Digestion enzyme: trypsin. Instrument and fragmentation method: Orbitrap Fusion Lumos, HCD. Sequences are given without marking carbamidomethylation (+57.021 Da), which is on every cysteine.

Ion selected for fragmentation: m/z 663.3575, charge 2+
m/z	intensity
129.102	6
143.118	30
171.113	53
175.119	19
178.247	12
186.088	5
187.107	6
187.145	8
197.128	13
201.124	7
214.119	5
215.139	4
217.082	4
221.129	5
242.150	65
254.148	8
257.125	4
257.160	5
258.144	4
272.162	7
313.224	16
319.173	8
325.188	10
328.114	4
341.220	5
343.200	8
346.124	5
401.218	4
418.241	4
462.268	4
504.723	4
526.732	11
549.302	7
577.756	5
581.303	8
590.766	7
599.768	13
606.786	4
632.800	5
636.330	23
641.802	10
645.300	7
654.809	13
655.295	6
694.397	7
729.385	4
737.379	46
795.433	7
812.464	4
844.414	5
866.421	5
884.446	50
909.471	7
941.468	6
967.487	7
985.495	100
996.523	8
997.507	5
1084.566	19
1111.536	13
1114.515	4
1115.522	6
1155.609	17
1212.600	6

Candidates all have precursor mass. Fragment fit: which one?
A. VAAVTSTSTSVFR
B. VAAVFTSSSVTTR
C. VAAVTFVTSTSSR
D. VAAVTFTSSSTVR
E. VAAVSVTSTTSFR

D: VAAVTFTSSSTVR. Counting the matched b and y ions gives 8 for A, 8 for B, 9 for C, 12 for D and 7 for E.

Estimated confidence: firm
Peak identities: 143.118 a2, 171.113 b2, 175.119 y1, 201.124 internal VT, 242.150 b3, 254.148 internal AVT-H2O, 257.160 y2-NH3, 272.162 internal AVT, 313.224 a4, 341.220 b4, 343.200 internal AAVT, 462.268 y4, 549.302 y5, 636.330 y6, 737.379 y7, 884.446 y8, 967.487 y9-H2O, 985.495 y9, 1084.566 y10, 1155.609 y11
Apparently also in the isolation window: AGGAVPTAYDQIDKAPEER (3+), giving 186.088 b3, 257.125 b4, 729.385 y6, 844.414 y7